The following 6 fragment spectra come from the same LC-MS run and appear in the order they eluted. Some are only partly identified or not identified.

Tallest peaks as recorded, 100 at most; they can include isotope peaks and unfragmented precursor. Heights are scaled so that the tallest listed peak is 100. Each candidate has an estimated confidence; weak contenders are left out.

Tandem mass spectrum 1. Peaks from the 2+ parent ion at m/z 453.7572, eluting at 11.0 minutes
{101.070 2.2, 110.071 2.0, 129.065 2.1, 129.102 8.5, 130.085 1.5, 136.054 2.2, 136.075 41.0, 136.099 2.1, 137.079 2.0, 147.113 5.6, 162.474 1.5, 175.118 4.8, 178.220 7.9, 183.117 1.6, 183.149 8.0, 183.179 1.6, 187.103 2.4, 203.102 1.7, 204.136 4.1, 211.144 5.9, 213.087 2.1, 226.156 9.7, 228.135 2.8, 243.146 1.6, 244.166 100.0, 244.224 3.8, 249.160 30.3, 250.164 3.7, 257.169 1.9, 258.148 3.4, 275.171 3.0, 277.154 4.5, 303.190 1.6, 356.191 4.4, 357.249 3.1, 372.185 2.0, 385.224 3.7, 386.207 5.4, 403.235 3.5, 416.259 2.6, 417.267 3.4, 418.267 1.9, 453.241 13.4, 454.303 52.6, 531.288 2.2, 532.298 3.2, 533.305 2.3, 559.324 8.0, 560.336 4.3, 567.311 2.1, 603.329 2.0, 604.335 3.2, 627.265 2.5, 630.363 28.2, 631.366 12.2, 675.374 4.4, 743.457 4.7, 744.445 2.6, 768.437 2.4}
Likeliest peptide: YLAGVQQK, more likely than not
Matched peaks:
101.070 → imm Q
129.102 → y1-H2O
130.085 → y1-NH3
136.075 → imm Y
137.079 → imm Y+i
147.113 → y1
228.135 → internal-AGV
249.160 → a2
250.164 → a2+i
258.148 → y2-NH3
275.171 → y2
277.154 → b2
356.191 → internal-VQQ
385.224 → y3-H2O
386.207 → y3-NH3
403.235 → y3
559.324 → y5
630.363 → y6
631.366 → y6+i
743.457 → y7

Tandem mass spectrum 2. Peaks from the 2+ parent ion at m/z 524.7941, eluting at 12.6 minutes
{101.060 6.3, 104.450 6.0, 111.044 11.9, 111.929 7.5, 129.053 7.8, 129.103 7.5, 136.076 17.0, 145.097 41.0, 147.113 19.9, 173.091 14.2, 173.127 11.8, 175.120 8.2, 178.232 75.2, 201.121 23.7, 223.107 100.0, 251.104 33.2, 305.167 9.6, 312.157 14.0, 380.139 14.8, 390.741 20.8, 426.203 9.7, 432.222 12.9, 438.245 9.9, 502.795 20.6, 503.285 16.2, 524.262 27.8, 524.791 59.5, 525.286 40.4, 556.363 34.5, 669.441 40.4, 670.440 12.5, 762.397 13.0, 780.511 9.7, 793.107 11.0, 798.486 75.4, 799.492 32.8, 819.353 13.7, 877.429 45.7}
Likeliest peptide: SYELGRPVK, more likely than not
Matched peaks:
129.103 → y1-H2O
136.076 → imm Y
147.113 → y1
223.107 → a2
251.104 → b2
380.139 → b3
390.741 → y7-H2O(2+)
524.791 → p(2+)
556.363 → y5
669.441 → y6
670.440 → y6+i
798.486 → y7
799.492 → y7+i

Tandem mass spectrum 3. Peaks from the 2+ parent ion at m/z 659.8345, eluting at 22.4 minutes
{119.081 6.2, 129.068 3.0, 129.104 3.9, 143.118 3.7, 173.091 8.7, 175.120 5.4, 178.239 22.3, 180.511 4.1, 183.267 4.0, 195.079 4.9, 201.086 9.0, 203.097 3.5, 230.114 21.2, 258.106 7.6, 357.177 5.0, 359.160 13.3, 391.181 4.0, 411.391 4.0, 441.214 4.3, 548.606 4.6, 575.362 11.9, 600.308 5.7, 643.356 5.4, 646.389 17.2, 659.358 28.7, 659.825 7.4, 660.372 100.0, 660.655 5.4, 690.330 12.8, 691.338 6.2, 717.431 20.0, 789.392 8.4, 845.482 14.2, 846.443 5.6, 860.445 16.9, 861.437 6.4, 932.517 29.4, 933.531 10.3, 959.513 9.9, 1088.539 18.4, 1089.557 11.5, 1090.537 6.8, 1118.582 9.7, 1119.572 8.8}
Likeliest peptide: AEGESQAASLISR, almost certain
Explained intensity: 30%
Source protein: Uncharacterized protein (I4F81_011575, A0ACC3CG78)
Matched peaks:
173.091 → a2
175.120 → y1
201.086 → b2
230.114 → a3
258.106 → b3
575.362 → y5
646.389 → y6
717.431 → y7
845.482 → y8
932.517 → y9
1118.582 → y11

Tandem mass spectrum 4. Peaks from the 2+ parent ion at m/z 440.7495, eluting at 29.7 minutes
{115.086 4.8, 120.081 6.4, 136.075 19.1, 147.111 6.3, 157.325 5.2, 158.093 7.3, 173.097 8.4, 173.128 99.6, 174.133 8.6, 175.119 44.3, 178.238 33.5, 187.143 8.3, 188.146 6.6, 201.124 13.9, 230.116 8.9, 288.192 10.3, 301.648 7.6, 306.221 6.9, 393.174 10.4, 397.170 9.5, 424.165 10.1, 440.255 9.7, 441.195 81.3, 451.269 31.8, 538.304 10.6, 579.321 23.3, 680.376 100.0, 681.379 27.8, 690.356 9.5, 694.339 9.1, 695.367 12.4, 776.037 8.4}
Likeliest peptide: SLTQYLR, more likely than not
Matched peaks:
136.075 → imm Y
158.093 → y1-NH3
173.128 → a2
174.133 → a2+i
175.119 → y1
201.124 → b2
230.116 → internal-TQ
451.269 → y3
579.321 → y4
680.376 → y5
681.379 → y5+i

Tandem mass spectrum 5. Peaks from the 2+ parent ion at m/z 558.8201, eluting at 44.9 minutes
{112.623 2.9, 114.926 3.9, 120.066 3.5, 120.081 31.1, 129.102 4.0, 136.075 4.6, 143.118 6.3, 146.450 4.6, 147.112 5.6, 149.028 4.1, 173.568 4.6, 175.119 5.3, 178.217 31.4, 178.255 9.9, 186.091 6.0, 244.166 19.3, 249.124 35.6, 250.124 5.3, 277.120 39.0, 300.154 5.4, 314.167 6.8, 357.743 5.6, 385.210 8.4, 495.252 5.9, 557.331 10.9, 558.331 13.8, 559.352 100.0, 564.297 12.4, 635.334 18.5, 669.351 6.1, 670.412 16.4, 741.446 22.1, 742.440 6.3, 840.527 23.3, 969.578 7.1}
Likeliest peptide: FEVAIAELPK, highly likely
Explained intensity: 44%
Source protein: Uncharacterized protein (I4F81_010297, A0ACC3CC94)
Matched peaks:
120.081 → imm F
129.102 → y1-H2O
147.112 → y1
244.166 → y2
249.124 → a2
277.120 → b2
300.154 → internal-EVA
385.210 → internal-AIAE
670.412 → y6
741.446 → y7
840.527 → y8
969.578 → y9

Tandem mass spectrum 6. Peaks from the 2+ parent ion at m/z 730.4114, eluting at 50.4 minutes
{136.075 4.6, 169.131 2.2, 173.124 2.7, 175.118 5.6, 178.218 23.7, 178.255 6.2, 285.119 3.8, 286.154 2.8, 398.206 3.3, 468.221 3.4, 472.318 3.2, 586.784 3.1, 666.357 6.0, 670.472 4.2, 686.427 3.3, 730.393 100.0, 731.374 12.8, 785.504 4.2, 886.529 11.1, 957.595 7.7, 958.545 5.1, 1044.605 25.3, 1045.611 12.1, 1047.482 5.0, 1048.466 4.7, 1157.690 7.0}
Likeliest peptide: GASSLSATDVVLALR, highly likely
Explained intensity: 28%
Source protein: Uncharacterized protein (I4F81_008545, A0ACC3C729)
Matched peaks:
175.118 → y1
285.119 → b4-H2O
398.206 → b5-H2O
472.318 → y4
670.472 → y6
886.529 → y8
1044.605 → y10
1045.611 → y10+i
1157.690 → y11

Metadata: The sample analysed here came from Pyropia haitanensis. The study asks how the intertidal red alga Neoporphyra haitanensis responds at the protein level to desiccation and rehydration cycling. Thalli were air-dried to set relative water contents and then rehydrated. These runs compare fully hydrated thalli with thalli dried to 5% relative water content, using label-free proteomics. The sample: material: thalli; treatment: hydrated (control). The proteins were cleaved with trypsin. How were the spectra acquired? On Orbitrap Fusion Lumos, using HCD.